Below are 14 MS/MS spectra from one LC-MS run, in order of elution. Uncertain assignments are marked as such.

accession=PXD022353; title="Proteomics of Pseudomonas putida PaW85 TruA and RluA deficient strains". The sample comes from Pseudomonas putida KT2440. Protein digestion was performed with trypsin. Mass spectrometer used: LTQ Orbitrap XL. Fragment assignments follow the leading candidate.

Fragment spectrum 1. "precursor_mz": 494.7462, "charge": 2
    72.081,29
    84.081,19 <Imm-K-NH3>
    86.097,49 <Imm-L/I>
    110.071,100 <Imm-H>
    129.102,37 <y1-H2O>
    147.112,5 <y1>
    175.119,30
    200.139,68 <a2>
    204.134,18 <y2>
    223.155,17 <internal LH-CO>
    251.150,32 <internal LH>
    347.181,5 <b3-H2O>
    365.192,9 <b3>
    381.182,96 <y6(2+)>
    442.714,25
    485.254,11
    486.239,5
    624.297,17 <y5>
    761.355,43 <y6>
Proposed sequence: NLHEYQGK
Estimated confidence: fair, 80%

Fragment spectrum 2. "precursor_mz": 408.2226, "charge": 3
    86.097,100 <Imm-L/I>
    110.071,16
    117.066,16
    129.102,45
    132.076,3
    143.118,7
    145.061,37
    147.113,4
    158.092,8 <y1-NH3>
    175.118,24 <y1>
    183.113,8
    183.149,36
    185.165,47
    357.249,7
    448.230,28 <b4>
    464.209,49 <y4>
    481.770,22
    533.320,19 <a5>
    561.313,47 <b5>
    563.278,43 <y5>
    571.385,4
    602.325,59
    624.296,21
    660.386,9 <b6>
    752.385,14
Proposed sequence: RAGYIVVSSDR
Estimated confidence: good, 95%
Chemical formula: C52H87N17O17; Matched intensity: 49%; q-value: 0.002; Source protein: ATP synthase gamma chain (atpG, Q88BX3)

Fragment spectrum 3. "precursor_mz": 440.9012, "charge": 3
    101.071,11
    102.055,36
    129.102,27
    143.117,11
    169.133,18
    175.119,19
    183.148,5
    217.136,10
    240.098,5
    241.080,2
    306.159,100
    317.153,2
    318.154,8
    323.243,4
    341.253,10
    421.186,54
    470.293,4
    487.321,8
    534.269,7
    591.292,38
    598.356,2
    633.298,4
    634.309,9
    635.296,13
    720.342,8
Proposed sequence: unknown
Several fragments fit a peptide of similar m/z: KIVEQEGLDMR (3+, m/z 439.90): y1 175.119 | y2 306.159 | b3 341.253 | y3 421.186 | y4 534.269 | y5 591.292 | b5 598.356

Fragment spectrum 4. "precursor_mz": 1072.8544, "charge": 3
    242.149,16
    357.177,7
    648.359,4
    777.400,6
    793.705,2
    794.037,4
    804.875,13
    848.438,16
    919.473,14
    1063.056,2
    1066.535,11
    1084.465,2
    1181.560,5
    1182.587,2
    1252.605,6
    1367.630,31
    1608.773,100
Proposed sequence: no reliable match

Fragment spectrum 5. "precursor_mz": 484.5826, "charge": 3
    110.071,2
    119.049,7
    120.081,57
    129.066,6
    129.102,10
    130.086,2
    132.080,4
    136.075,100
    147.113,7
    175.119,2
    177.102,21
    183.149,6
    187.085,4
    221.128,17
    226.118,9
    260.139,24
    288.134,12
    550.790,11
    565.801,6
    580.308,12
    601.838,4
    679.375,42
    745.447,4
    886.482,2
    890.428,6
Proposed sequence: unassigned

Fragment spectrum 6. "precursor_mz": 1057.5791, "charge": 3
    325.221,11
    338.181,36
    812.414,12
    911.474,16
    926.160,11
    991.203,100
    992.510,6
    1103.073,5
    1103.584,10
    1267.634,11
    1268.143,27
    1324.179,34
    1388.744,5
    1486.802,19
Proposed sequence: unknown

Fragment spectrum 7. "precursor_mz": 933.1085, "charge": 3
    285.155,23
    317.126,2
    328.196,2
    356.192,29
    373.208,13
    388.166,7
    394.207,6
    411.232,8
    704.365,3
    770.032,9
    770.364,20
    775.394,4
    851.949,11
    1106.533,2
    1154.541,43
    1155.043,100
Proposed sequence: unassigned

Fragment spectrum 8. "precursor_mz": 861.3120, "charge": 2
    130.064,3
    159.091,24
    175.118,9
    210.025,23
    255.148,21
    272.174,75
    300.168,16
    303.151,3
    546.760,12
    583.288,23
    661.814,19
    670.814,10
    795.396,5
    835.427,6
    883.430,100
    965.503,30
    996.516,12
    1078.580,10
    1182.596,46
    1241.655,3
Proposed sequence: unknown

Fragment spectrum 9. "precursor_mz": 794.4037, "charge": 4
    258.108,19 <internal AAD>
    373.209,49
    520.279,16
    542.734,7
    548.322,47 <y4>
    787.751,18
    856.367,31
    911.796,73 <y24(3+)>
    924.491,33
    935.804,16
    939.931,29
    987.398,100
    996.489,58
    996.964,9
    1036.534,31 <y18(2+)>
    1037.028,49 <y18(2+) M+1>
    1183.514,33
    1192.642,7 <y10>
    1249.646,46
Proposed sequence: LAADAPLNEAHPETFYGKGPVGYIDYPRL
Estimated confidence: tentative, 60%

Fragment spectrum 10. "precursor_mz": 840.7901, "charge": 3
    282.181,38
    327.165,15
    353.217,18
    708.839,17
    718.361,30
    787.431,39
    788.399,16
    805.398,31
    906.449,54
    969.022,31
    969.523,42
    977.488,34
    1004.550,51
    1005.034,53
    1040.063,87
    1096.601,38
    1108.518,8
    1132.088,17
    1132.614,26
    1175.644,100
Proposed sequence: not identified

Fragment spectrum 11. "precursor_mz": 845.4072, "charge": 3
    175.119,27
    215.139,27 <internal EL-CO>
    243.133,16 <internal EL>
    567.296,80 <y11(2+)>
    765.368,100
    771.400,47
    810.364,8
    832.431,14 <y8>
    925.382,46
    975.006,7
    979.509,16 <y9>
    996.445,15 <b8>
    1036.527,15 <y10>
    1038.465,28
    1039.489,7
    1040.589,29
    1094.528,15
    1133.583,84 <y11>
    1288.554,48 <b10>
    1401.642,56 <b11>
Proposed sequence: YETMDRLSYELPGFEVTDAGLK
Estimated confidence: good, 90%
Chemical formula: C113H172N26O38S; Matched intensity: 54%; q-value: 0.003; Source protein: Lipoprotein (PP_5449, A0A140FVZ9)

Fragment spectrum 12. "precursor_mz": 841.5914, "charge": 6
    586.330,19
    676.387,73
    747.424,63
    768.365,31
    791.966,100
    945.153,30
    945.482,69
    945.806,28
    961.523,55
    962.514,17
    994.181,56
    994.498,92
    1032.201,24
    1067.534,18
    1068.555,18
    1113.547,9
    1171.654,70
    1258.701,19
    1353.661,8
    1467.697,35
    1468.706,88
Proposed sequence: no reliable match

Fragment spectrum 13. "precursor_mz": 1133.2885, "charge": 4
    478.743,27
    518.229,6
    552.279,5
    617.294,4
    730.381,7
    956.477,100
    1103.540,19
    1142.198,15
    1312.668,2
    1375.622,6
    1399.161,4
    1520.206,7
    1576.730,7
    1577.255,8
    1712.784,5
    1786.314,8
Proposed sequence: unassigned

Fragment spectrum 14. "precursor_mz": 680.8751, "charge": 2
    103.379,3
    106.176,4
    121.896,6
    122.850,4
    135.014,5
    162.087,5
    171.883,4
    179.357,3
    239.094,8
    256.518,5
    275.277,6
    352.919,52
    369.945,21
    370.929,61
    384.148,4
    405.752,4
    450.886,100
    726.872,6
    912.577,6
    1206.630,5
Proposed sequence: no peptide assigned